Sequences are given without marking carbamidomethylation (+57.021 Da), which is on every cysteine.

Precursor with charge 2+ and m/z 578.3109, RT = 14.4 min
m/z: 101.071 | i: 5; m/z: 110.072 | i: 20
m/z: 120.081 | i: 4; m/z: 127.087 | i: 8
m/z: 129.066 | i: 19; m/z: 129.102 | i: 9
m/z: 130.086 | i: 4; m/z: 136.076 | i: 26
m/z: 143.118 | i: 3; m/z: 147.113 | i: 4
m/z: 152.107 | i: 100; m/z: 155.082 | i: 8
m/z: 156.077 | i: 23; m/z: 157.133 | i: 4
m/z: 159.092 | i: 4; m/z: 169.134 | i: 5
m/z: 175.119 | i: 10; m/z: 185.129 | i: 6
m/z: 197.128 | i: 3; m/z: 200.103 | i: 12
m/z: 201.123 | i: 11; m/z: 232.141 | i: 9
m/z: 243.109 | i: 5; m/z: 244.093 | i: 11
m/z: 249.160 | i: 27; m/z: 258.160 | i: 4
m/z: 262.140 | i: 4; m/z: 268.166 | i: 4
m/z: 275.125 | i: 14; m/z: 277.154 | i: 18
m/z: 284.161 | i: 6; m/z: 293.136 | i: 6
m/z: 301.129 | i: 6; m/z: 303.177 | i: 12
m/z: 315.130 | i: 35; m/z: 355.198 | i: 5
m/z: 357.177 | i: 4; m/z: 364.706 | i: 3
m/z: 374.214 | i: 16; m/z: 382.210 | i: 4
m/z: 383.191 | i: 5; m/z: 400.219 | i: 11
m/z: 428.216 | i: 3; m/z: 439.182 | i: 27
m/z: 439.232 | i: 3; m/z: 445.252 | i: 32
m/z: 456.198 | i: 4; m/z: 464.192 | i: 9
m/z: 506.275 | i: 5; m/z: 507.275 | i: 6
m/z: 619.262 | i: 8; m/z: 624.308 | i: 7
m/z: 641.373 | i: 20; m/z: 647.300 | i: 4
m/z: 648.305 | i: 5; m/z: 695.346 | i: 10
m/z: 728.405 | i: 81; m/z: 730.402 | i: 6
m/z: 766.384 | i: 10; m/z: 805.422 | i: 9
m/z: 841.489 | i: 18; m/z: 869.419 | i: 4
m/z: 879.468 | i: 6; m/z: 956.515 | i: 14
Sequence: AGADISK[Crotonyl]AAAGR (probable)
Mods: crotonylation on K7 | Elemental formula: C48H82N16O17 | Precursor mass error: +2.5 ppm | Matched intensity: 42% | Backbone bonds with an ion: 10 of 11 | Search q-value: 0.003 | Source protein: DNA-binding protein HU-beta (hupB, P0ACF6) | Organism: Escherichia coli | Observed mass: 1154.607 Da | Peptide ends: one end was not made by the enzyme
Marked peaks:
m/z: 101.071 | i: 5 | ion: a2; m/z: 110.072 | i: 20 | ion: ?
m/z: 120.081 | i: 4 | ion: ?; m/z: 127.087 | i: 8 | ion: ?
m/z: 129.066 | i: 19 | ion: b2; m/z: 129.102 | i: 9 | ion: ?
m/z: 130.086 | i: 4 | ion: ?; m/z: 136.076 | i: 26 | ion: ?
m/z: 143.118 | i: 3 | ion: ?; m/z: 147.113 | i: 4 | ion: ?
m/z: 152.107 | i: 100 | ion: ?; m/z: 155.082 | i: 8 | ion: ?
m/z: 156.077 | i: 23 | ion: ?; m/z: 157.133 | i: 4 | ion: ?
m/z: 159.092 | i: 4 | ion: ?; m/z: 169.134 | i: 5 | ion: ?
m/z: 175.119 | i: 10 | ion: y1; m/z: 185.129 | i: 6 | ion: ?
m/z: 197.128 | i: 3 | ion: ?; m/z: 200.103 | i: 12 | ion: b3
m/z: 201.123 | i: 11 | ion: ?; m/z: 232.141 | i: 9 | ion: y2
m/z: 243.109 | i: 5 | ion: ?; m/z: 244.093 | i: 11 | ion: int. GAD
m/z: 249.160 | i: 27 | ion: ?; m/z: 258.160 | i: 4 | ion: ?
m/z: 262.140 | i: 4 | ion: ?; m/z: 268.166 | i: 4 | ion: ?
m/z: 275.125 | i: 14 | ion: ?; m/z: 277.154 | i: 18 | ion: ?
m/z: 284.161 | i: 6 | ion: ?; m/z: 293.136 | i: 6 | ion: ?
m/z: 301.129 | i: 6 | ion: ?; m/z: 303.177 | i: 12 | ion: y3
m/z: 315.130 | i: 35 | ion: b4; m/z: 355.198 | i: 5 | ion: int. SK[Crotonyl]A
m/z: 357.177 | i: 4 | ion: int. GADI; m/z: 364.706 | i: 3 | ion: y7++
m/z: 374.214 | i: 16 | ion: y4; m/z: 382.210 | i: 4 | ion: ?
m/z: 383.191 | i: 5 | ion: b8-NH3++; m/z: 400.219 | i: 11 | ion: a5
m/z: 428.216 | i: 3 | ion: b5; m/z: 439.182 | i: 27 | ion: ?
m/z: 439.232 | i: 3 | ion: ?; m/z: 445.252 | i: 32 | ion: y5
m/z: 456.198 | i: 4 | ion: ?; m/z: 464.192 | i: 9 | ion: ?
m/z: 506.275 | i: 5 | ion: ?; m/z: 507.275 | i: 6 | ion: ?
m/z: 619.262 | i: 8 | ion: ?; m/z: 624.308 | i: 7 | ion: ?
m/z: 641.373 | i: 20 | ion: y6; m/z: 647.300 | i: 4 | ion: ?
m/z: 648.305 | i: 5 | ion: ?; m/z: 695.346 | i: 10 | ion: ?
m/z: 728.405 | i: 81 | ion: y7; m/z: 730.402 | i: 6 | ion: ?
m/z: 766.384 | i: 10 | ion: ?; m/z: 805.422 | i: 9 | ion: ?
m/z: 841.489 | i: 18 | ion: y8; m/z: 869.419 | i: 4 | ion: ?
m/z: 879.468 | i: 6 | ion: ?; m/z: 956.515 | i: 14 | ion: y9

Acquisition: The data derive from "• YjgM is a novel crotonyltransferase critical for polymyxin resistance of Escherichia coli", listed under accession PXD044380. The sample was sourced from Escherichia coli. Conditions of this sample: material: whole-cell protein; genotype: wild type; extract: crotonyl-lysine peptide enrichment. Proteins were digested with trypsin. Instrument: Q Exactive; fragmentation: HCD.